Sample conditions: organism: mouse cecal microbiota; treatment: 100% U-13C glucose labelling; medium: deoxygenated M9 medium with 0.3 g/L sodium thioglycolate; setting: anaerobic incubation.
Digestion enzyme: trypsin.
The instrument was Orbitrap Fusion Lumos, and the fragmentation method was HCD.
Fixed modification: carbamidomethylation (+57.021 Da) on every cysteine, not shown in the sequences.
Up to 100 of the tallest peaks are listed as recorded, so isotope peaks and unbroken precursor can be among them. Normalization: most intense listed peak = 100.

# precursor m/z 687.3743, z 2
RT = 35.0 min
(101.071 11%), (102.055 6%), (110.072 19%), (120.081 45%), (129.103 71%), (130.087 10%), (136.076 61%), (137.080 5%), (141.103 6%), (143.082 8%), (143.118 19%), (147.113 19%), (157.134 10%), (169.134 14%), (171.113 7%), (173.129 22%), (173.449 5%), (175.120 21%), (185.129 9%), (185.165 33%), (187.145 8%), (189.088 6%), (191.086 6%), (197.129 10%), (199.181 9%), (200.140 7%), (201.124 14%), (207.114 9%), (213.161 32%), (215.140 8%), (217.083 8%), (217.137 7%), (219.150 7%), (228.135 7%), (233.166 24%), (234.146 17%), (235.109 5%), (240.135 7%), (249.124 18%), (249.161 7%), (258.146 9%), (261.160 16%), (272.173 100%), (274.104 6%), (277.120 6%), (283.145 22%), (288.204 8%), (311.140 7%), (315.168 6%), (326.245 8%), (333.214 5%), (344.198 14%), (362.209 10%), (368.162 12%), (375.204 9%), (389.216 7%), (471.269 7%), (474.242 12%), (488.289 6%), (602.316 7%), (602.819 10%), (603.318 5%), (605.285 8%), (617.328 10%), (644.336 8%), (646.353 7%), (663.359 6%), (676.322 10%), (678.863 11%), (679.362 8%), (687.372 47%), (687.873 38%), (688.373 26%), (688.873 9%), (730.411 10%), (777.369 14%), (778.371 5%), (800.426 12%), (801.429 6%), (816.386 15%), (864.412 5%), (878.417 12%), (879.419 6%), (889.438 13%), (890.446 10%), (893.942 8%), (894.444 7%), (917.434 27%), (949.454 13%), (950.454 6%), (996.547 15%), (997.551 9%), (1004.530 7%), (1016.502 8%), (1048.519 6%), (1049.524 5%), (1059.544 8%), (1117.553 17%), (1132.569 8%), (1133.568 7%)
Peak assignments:
  101.071 imm Q
  102.055 imm E
  129.103 y1-H2O
  130.087 y1-NH3
  147.113 y1
  234.146 y2
  333.214 y3
  678.863 precursor-NH3(2+)
  679.362 precursor-NH3(2+) M+1
  687.372 precursor(2+)
  687.873 precursor(2+) M+1
  688.373 precursor(2+) M+2
  688.873 precursor(2+) M+3
  800.426 y7-NH3
  801.429 y7-NH3 M+1
  1132.569 y10
  1133.568 y10 M+1
Possible peptides:
1. KLEADGWQLVSK, 0.90
Theoretical neutral mass: 1372.7351 Da | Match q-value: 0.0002 | Measured neutral mass: 1372.734 Da | Residues the ladder does not order: K1-L2, E3-L9